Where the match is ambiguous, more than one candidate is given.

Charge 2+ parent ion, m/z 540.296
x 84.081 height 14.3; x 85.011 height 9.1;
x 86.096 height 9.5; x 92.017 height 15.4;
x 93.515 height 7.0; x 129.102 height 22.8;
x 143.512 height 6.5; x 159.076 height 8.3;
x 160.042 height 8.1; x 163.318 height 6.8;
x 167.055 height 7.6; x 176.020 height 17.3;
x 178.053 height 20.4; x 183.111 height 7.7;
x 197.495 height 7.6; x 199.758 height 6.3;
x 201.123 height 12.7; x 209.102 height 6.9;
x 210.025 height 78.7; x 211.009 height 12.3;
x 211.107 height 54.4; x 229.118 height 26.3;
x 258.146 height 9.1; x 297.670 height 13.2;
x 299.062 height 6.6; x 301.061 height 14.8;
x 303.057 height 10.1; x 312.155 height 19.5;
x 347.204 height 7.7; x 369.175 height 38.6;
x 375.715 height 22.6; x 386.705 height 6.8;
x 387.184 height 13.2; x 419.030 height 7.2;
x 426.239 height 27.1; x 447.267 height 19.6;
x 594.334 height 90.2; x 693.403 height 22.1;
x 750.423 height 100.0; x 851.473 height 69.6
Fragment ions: 447.267 y4, 594.334 y5 +F, 297.670 y5^2, 693.403 y6 +V, 347.204 y6^2, 750.423 y7 +G, 375.715 y7^2, 851.473 y8 +T, 426.239 y8^2, 229.118 b2 +(+42.01)-SV, 387.184 b4 +TG, 211.107 b2-18, 312.155 b3-18, 369.175 b4-18, 201.123 a2, 159.076 internal TG, 258.146 internal VTG, 84.081 Imm-K-17
Candidate: (+42.01)-SVTGVFSKGR, probability 99%
Modified residues: acetylation on the N-terminus
Theoretical neutral mass: 1078.5771 Da
Explained intensity: 66%
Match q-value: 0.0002
Precursor neutral mass: 1078.577 Da
Order taken from the database: S1-V2, S7-R10

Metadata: The study's record names Leishmania tarentolae and Trypanosoma cruzi cruzi. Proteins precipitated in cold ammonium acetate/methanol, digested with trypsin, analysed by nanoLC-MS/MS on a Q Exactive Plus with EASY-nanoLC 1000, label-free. Digestion protease: trypsin.